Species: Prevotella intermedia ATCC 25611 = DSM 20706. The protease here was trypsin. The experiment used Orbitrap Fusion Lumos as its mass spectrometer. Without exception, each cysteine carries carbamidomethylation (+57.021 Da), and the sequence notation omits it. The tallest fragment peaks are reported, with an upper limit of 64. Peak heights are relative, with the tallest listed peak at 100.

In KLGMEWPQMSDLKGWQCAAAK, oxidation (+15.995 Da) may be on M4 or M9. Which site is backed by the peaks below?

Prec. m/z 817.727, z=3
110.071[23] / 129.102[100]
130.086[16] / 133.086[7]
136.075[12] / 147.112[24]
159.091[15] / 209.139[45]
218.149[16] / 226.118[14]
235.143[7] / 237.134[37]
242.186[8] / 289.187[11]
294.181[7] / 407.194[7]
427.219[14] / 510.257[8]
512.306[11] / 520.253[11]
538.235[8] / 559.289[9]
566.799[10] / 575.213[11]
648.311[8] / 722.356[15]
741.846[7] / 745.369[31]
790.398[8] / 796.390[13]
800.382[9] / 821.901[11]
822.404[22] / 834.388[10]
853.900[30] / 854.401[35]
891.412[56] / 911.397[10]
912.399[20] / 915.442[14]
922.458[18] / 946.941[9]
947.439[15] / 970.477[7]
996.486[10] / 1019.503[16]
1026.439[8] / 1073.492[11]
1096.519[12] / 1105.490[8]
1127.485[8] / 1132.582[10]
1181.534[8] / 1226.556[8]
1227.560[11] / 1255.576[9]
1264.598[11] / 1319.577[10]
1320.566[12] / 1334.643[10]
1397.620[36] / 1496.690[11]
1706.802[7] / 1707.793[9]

Putting the modification on M9 matches b6 at 745.369, y15++ at 853.900 and y16++ at 946.941; putting it on M4 does not. The location is M9: KLGMEWPQM(ox)SDLKGWQCAAAK.

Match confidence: secure, 99%
Explained peaks: 129.10 = y1-H2O, 891.41 = y8, 854.40 = y15++ M+1, 745.37 = b6, 853.90 = y15++, 147.11 = y1, 130.09 = y1-NH3, 218.15 = y2, 1019.50 = y9, 159.09 = imm W, 947.44 = y16++ M+1, 796.39 = p-CH4SO+++, 1073.49 = y19-CH4SO++, 289.19 = y3, 575.21 = PQM(ox)SD internal, 520.25 = y5, 821.90 = y15-CH4SO++, 566.80 = y10++, 1132.58 = y10, 1334.64 = y12, 834.39 = y7, 1319.58 = b11, 946.94 = y16++, 1707.79 = y15 M+1, 559.29 = b5, 800.38 = b14-H2O++, 1255.58 = b11-CH4SO, 510.26 = y9++, 242.19 = b2, 1105.49 = y19++, 648.31 = y6, 970.48 = b8, 1706.80 = y15
Likely co-fragmented peptide: HVGNVTNPFEMMEK [z=2] - 237.13 = b2, 407.19 = y3, 538.24 = y4, 722.36 = b7, 911.40 = y7, 1226.56 = b11